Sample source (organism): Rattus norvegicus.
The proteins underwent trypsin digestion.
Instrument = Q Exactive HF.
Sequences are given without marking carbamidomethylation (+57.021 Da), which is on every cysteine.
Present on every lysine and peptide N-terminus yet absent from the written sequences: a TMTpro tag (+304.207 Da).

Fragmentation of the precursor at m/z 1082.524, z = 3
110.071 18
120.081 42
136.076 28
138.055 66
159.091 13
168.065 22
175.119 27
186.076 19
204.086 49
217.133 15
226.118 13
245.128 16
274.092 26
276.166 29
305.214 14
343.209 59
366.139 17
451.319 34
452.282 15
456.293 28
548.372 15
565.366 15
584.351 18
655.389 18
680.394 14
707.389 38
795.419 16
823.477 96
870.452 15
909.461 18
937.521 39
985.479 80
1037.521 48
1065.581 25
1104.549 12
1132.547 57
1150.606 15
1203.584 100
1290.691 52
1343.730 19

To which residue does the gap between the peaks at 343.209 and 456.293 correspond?
The residue matching the gap of 113.084 is leucine or isoleucine (L/I), residue mass 113.084.

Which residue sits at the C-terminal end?
R, arginine.

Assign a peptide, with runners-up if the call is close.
{"SVTDYDFAPFLNNS[Phospho]PQQNPAAQLPAR": "99%"}

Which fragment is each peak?
1203.58: b8
823.48: y8
985.48: b6
343.21: y3
1132.55: b7
1290.69: y12
120.08: immonium F
937.52: y9
707.39: b4
456.29: y4
136.08: immonium Y
175.12: y1
1065.58: y10
655.39: y6
584.35: y5
245.13: int PF
217.13: int PF-28
870.45: b5
305.21: tag ion
226.12: int PQ
1104.55: a7

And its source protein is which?
Unconventional myosin-VI (Myo6, A0A8I6ACM8), residues 1142 to 1167; number of other genes with the same peptide: 1.

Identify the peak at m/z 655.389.
The ion observed at m/z 655.389 is y6. It represents the last 6 residues (AQLPAR), charge 1+.